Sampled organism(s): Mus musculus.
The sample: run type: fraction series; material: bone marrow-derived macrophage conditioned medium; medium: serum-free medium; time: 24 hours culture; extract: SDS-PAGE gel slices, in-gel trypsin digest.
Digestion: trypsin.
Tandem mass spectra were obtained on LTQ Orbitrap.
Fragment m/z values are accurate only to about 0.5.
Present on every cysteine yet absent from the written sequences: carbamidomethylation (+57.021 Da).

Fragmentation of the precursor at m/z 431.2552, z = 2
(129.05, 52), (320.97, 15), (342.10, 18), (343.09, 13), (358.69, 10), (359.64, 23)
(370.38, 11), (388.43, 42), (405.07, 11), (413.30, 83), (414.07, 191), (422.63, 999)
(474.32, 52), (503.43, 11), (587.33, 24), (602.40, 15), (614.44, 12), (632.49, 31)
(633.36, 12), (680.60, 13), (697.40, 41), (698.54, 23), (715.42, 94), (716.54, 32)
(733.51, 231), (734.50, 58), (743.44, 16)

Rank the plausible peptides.
KTEDKIK
ID confidence: confident

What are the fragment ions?
  388.43 y3+
  632.49 y5+
  733.51 y6+
  474.32 b4+
  602.40 b5+
  715.42 b6+
  129.05 y1-H2O+
  697.40 b6-H2O+
  422.63 parent-H2O++
  633.36 y5+ M+1
  734.50 y6+ M+1

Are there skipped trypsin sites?
2 altogether: after K1 and K5.

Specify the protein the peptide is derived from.
Serpin B6 (Serpinb6, Q60854), residues 143 to 149; number of other genes with the same peptide: 2.

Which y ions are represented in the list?
y3, y5 and y6.

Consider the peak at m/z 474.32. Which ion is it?
m/z: 474.32 | Ion: b4+ | Description: the first 4 residues (KTED), charge 1+